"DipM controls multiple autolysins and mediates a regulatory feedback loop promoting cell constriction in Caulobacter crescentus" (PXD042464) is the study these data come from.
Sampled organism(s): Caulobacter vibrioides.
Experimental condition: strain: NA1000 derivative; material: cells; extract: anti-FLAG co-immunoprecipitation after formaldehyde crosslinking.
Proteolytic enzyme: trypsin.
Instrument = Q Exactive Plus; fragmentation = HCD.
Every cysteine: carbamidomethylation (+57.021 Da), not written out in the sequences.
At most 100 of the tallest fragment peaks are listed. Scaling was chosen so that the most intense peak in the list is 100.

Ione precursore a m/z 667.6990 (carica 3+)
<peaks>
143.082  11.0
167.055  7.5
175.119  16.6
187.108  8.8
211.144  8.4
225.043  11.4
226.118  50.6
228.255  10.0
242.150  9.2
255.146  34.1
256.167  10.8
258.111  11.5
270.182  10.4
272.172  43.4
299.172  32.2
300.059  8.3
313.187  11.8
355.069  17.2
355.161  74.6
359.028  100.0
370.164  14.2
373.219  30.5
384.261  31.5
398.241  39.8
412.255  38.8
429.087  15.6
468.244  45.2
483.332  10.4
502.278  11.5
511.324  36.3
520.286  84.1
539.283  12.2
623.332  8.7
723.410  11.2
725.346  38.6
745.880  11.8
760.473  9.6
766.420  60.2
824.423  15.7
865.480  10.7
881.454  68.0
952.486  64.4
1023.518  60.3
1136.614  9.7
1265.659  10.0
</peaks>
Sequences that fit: {"AAIGVVPQELAADVFFTPR": "almost certain, 99%"}
Modifications: none; Elemental formula: C93H145N23O26; Precursor error: +1.0 ppm; Explained intensity: 71%; Bonds covered: 15 of 18; Protein match: ABC transporter ATP-binding protein (CCNA_00188, A0A0H3C4N4)
Fragment assignments:
- y1, 175.12
- y2, 272.17
- y3, 373.22
- y4, 520.29
- y6, 766.42
- y7, 881.45
- y8, 952.49
- y9, 1023.52
- y10, 1136.61
- y11, 1265.66
- y13^2, 745.88
- b2, 143.08
- b3, 256.17
- b4, 313.19
- b5, 412.26
- b6, 511.32
- b9, 865.48
- y2-NH3, 255.15
- y4-H2O, 502.28
- a5, 384.26
- a6, 483.33
- PQ internal, 226.12
- AIG internal, 242.15
- QE internal, 258.11
- IGV internal, 270.18
- PQE internal, 355.16
- PQEL internal, 468.24
- PQELA internal, 539.28